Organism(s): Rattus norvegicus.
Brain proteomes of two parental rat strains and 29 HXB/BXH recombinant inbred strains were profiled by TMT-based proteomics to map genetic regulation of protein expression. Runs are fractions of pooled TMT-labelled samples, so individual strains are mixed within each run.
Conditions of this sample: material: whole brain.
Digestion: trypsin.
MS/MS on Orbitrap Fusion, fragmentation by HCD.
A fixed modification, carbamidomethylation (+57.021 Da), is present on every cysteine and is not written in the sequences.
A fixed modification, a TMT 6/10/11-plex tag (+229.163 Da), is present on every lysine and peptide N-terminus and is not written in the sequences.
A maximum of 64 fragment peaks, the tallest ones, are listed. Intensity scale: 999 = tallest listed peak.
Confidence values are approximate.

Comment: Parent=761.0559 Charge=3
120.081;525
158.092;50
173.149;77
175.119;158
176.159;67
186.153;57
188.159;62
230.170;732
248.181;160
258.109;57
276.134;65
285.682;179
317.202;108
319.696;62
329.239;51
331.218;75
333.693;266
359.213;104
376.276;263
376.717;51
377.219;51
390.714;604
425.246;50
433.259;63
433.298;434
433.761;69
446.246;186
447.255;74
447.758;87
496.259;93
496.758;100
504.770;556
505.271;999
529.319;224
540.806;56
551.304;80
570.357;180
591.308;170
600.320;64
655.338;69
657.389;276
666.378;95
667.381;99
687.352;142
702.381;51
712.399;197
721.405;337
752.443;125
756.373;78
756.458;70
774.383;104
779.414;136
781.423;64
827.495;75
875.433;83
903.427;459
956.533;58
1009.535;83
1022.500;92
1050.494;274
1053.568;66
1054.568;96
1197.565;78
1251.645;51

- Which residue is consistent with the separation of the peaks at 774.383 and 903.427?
  The gap equals 129.044 and corresponds to glutamate (E), which has a residue mass of 129.043.

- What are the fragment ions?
  376.276 y1 +K, 433.298 y2 +G, 570.357 y3 +H, 285.682 y3(2+), 657.389 y4 +S, 756.458 y5 +V, 827.495 y6 +A, 956.533 y7 +E, 359.213 b1 +E, 446.246 b2 +S, 600.320 b4 +PG, 687.352 b5 +S, 774.383 b6 +S, 903.427 b7 +E, 1050.494 b8 +F, 1197.565 b9 +F, 756.373 b6-H2O, 331.218 a1, 875.433 a7, 1022.500 a8, 120.081 immonium F, 230.170 tag ion

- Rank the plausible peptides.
  1. ESPGSSEFFQEAVSHGK - 0.99